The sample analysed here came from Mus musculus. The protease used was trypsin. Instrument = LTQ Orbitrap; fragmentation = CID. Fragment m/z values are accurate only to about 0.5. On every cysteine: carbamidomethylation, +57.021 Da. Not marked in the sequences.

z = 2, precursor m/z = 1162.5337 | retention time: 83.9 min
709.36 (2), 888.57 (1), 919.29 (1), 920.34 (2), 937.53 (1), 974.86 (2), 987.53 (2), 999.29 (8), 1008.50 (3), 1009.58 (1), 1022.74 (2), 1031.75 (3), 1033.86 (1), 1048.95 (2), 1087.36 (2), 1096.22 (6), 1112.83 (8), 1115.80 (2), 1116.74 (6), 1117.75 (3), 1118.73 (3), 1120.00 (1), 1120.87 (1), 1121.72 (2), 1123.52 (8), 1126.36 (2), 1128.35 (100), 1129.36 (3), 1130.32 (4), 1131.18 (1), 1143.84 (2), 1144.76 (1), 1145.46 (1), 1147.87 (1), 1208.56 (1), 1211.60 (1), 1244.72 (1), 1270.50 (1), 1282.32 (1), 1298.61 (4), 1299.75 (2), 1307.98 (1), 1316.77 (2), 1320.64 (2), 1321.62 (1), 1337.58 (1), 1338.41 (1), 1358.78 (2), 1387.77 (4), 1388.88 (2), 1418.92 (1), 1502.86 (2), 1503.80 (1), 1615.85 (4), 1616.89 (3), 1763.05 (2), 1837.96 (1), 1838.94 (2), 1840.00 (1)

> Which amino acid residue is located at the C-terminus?
Aspartate [D].

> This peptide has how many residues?
Length: 20 residues.

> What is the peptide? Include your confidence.
DLVPHYYVESIADLM(+15.99)EGLED
Reliability: 99%
Runners-up: none in contention

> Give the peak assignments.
[(709.36, "y6+"), (937.53, "y8+"), (999.29, "y17++"), (1008.50, "y9+"), (1009.58, "y9+ 13C"), (1031.75, "b18++"), (1116.74, "b9+"), (1117.75, "b9+ 13C"), (1298.61, "b11-H2O+"), (1316.77, "b11+"), (1387.77, "b12+"), (1388.88, "b12+ 13C"), (1502.86, "b13+"), (1503.80, "b13+ 13C"), (1615.85, "b14+"), (1616.89, "b14+ 13C")]

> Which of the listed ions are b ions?
b9, b11, b12, b13, b14 and b18.

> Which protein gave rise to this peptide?
Chronophin (Pdxp, P60487), residues 273 to 292 (not unique: other genes encoding it, 1).